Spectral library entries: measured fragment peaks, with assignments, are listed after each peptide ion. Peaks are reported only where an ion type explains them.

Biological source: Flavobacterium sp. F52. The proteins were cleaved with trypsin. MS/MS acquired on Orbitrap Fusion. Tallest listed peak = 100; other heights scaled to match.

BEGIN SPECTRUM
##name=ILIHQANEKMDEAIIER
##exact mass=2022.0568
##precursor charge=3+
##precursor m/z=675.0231
       peak    Peak m/z  Height (%)  Annotation
-----------------------------------------------
          1     294.182           9   b5-H2O 2+
          2     414.712          11   y7-NH3 2+
          3     524.299          17       b9 2+
          4     530.324          19          y4
          5     561.942          77      y14 3+
          6     580.813          10  b10-H2O 2+
          7     589.811          12      b10 2+
          8     599.631         100      y15 3+
          9     601.359          19          y5
         10     605.378          20          b5
         11     637.329          42      y16 3+
         12     637.663          56 y16 3+ isotope
         13     638.820           9  b11-NH3 2+
         14     647.329          23      b11 2+
         15     669.339          58 precursor-NH3 3+
         16     709.851          37      y12 2+
         17     730.398          33          y6
         18     747.372          12      b13 2+
         19     747.871          15 b13 2+ isotope
         20     764.872          11  y13-H2O 2+
         21     765.364          19  y13-NH3 2+
         22     773.880          38      y13 2+
         23     790.458          17          b7
         24     842.407          68      y14 2+
         25     845.434          81          y7
         26     898.943          85      y15 2+
         27     919.501          18          b8
         28     976.473          53          y8
END SPECTRUM
Assignment confidence: almost certain, 99%

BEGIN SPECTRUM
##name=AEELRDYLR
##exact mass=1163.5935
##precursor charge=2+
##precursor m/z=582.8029
       peak    Peak m/z  Height (%)  Annotation
-----------------------------------------------
          1     201.087          13          b2
          2     271.179          13      y2-NH3
          3     330.130          18          b3
          4     418.242          93       y6 2+
          5     443.214          18          b4
          6     451.267         100          y3
          7     482.763          92       y7 2+
          8     547.279          18       y8 2+
          9     566.289          63          y4
         10     573.800          24 precursor-H2O 2+
         11     574.291          55 precursor-NH3 2+
         12     599.310          18          b5
         13     705.366          50      y5-NH3
         14     714.341          82          b6
         15     818.448          74      y6-NH3
         16     877.395          33          b7
         17     947.492          71      y7-NH3
         18     962.492          27          a8
         19     990.489          24          b8
END SPECTRUM
Assignment confidence: almost certain, 99%

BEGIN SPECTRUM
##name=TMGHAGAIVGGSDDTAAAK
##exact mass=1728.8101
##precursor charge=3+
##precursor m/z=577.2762
       peak    Peak m/z  Height (%)  Annotation
-----------------------------------------------
          1     266.122           2    int(GHA)
          2     289.190           5          y3
          3     461.270           7          y5
          4     470.218           3          a5
          5     496.235           3      y11 2+
          6     498.208          10          b5
          7     555.232           5          b6
          8     568.766           4  b13-H2O 2+
          9     598.273           7          a7
         10     608.257           3      b7-H2O
         11     626.267          57          b7
         12     673.313           2      y7-H2O
         13     691.323          22          y7
         14     711.357          10          a8
         15     721.347           6      b8-H2O
         16     739.353         100          b8
         17     778.356          14          y8
         18     817.364           2      y9-H2O
         19     835.376          26          y9
         20     838.419          13          b9
         21     874.381           7     y10-H2O
         22     892.398          83         y10
         23     895.441           3         b10
         24     991.464           9         y11
END SPECTRUM
Assignment confidence: almost certain, 99%

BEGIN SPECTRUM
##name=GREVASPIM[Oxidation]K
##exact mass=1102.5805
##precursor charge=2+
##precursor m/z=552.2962
       peak    Peak m/z  Height (%)  Annotation
-----------------------------------------------
          1     294.148           9          y2
          2     315.177           2          a3
          3     349.185           9       b7 2+
          4     405.724           7       b8 2+
          5     424.229           2      b4-H2O
          6     425.210           2      b4-NH3
          7     440.282           3    y4-CH4SO
          8     479.243           4       b9 2+
          9     504.281           3          y4
         10     513.279           5          b5
         11     520.296         100 precursor-CH4SO 2+
         12     543.284           7 precursor-H2O 2+
         13     543.789           9 precursor-NH3 2+
         14     572.308           4          a6
         15     582.295           7      b6-H2O
         16     600.308          43          b6
         17     662.346           1          y6
         18     697.358           4          b7
         19     782.447          26          a8
         20     810.442          47          b8
         21     893.481           5    b9-CH4SO
         22     957.475           5          b9
END SPECTRUM
Assignment confidence: almost certain, 99%